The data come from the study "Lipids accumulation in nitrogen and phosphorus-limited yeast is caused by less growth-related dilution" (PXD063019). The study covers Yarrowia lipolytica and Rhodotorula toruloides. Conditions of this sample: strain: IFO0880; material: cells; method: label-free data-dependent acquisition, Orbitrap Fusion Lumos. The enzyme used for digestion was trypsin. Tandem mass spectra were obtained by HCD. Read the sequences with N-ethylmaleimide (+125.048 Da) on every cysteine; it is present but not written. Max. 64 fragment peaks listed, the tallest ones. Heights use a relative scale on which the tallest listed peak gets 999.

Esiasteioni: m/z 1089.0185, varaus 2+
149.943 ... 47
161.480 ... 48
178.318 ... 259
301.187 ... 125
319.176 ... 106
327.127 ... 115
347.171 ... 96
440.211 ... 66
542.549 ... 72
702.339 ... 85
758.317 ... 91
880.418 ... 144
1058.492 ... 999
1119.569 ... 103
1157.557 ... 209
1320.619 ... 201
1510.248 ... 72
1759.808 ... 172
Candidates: {"AGAFAPNDIYVPAGNTGMEPGK": "90%"}
Modified residues: none
Formula: C96H145N25O31S
Intensity explained: 74%
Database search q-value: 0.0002
Stretches of unproven order: A1-F4, P6-I9, P12-E19, P20-K22
Fragment assignments: 301.187 = y3 +PGK | 1058.492 = y11 | 1157.557 = y12 +V | 1320.619 = y13 +Y | 1759.808 = y17 | 880.418 = y17++ | 347.171 = b4 | 319.176 = a4 | 327.127 = int PND | 440.211 = int PNDI